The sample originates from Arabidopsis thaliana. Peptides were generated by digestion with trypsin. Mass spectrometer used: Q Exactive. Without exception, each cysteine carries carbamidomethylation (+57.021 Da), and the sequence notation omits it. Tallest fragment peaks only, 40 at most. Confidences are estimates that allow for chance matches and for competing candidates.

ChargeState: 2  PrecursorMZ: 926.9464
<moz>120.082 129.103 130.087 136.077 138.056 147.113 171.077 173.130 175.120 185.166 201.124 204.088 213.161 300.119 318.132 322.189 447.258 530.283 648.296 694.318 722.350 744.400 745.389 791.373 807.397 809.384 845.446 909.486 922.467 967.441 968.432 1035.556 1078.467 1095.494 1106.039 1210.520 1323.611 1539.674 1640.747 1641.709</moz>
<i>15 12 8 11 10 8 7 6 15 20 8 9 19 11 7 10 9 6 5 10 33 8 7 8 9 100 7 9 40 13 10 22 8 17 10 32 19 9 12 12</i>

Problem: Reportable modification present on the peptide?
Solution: None.

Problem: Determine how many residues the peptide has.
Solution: The peptide is 15 residues long.

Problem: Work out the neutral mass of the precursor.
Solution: First m/z − 1.00728, then × 2: 1851.878 Da.

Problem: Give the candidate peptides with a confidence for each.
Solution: IVTSEIDQCLNEEFR
Certainty: secure, 99%

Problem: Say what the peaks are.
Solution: y9 at 1210.520, a2 at 185.166, y10 at 1323.611, b2 at 213.161, y8 at 1095.494, y1 at 175.120, immonium F at 120.082, y7 at 967.441, y13 at 1640.747, int TSE-18 at 300.119, y5 at 694.318, y2 at 322.189, y12 at 1539.674, y6 at 807.397, y8-17 at 1078.467, int TSE at 318.132, b5 at 530.283

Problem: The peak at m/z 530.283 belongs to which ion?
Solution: That peak, m/z 530.283, is b5: the first 5 residues (IVTSE), charge 1+.

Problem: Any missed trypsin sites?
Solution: No missed sites.

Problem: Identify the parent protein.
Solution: Uridine/cytidine kinase UKL1, chloroplastic (UKL2, Q9LK34), residues 452 to 466.